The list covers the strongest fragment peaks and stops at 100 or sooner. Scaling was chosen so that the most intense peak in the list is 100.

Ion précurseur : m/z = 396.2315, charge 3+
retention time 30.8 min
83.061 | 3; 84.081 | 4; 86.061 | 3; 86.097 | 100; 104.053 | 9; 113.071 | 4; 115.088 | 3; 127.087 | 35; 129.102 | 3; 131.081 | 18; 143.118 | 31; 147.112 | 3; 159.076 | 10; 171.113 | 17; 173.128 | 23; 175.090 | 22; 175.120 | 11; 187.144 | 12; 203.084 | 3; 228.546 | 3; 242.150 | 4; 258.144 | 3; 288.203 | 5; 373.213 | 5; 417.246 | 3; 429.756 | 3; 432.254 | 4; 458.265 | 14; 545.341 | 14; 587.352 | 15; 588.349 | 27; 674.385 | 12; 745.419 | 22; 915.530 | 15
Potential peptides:
1. ASIGLAELERK 99%
Formula: C51H91N15O17; Mass error: +0.8 ppm; Bonds covered: 8 of 10; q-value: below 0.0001; From protein: non-specific protein-tyrosine kinase (CCNA_00163, A0A0H3C4L4); Location: 389-399; Species: Caulobacter vibrioides; Neutral mass: 1185.673 Da; Residues the ladder does not order: A1-S2, E9-R10
Fragment annotation: 84.081 (immonium K-17) | 86.097 (immonium L/I) | 129.102 (y1-18) | 131.081 (a2) | 143.118 (int. IG-28) | 147.112 (y1) | 159.076 (b2) | 171.113 (int. IG) | 242.150 (int. GLA) | 258.144 (int. SIG) | 373.213 (y6^2) | 429.756 (y7^2) | 432.254 (y3) | 458.265 (y8^2) | 545.341 (y4) | 674.385 (y5) | 745.419 (y6) | 915.530 (y8)

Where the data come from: The sample was prepared from Caulobacter vibrioides. Proteins were digested with trypsin. Mass spectrometer Q Exactive Plus, fragmentation HCD.